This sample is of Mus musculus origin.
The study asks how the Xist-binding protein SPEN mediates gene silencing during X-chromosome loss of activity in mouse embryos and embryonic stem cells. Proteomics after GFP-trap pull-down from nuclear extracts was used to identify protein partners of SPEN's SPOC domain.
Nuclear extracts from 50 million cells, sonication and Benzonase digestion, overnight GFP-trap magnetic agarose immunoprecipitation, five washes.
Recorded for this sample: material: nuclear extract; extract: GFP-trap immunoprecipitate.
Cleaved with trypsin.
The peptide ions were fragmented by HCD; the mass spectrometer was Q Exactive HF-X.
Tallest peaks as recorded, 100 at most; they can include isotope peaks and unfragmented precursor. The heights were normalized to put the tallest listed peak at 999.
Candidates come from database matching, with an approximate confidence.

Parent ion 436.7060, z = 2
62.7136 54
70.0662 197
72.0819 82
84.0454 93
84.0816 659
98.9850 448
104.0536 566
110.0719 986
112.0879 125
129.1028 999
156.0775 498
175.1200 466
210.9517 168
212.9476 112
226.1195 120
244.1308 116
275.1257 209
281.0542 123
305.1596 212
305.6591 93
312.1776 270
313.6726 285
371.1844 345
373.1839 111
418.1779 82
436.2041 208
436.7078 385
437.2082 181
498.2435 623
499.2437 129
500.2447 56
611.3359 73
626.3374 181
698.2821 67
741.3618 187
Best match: MDKGEHR (very strong, 99%)
Modified residues: none; Calculated mass: 871.3970 Da; Precursor mass error: +0.5 ppm; Share of listed intensity explained: 63%; Bond coverage: 5 of 6; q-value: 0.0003; Source protein: RNA-binding protein EWS (Ewsr1, Q61545); Position in protein: 641-647; Taxon: Mus musculus; Stretches of unproven order: G4-E5
Peak annotations: 175.1200 -> y1 | 312.1776 -> y2 | 498.2435 -> y4 | 626.3374 -> y5 | 313.6726 -> y5²⁺ | 741.3618 -> y6 | 371.1844 -> y6²⁺ | 698.2821 -> b6 | 305.1596 -> y5-NH3²⁺ | 436.7078 -> p²⁺ | 244.1308 -> int(DK) | 84.0454 -> imm(E-H2O) | 84.0816 -> imm(K-NH3) | 104.0536 -> imm(M) | 110.0719 -> imm(H) | 112.0879 -> imm(R-NH3) | 305.6591 -> y5-NH3²⁺+i | 437.2082 -> p²⁺+i | 499.2437 -> y4+i | 500.2447 -> y4+2i